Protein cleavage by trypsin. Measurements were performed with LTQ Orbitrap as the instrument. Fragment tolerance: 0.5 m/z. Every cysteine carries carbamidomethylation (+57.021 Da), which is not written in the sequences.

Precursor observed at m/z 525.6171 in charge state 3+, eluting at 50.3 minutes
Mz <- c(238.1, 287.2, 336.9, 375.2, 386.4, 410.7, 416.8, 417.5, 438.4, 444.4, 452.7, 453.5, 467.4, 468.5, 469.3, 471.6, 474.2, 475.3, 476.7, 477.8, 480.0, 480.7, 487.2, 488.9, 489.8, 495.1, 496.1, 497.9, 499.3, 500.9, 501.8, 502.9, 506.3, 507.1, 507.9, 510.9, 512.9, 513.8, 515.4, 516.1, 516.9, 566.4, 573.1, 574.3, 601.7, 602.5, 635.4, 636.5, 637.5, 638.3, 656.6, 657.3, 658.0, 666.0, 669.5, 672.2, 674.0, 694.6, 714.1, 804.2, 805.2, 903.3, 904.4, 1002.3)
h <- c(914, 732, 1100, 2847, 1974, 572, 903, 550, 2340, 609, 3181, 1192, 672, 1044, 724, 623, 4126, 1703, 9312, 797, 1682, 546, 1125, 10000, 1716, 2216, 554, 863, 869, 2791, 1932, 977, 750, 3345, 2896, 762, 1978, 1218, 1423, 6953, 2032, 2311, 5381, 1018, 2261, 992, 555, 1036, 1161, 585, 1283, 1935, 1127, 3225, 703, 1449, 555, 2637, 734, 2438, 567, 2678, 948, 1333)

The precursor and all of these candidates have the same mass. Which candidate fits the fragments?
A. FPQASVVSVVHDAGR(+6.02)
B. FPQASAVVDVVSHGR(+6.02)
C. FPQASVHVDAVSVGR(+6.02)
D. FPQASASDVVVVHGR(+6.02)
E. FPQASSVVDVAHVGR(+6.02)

It is D, FPQASASDVVVVHGR(+6.02).

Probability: 0.99
Ion assignments: 238.1 is y2; 287.2 is y5++; 375.2 is y3; 386.4 is y7++; 474.2 is y4; 475.3 is y4 iso1; 476.7 is y14+++; 487.2 is y9++; 566.4 is y11++; 573.1 is y5; 601.7 is y12++; 666.0 is y13++; 669.5 is b13++; 672.2 is y6; 804.2 is b8; 805.2 is b8 iso1; 903.3 is b9; 904.4 is b9 iso1; 1002.3 is b10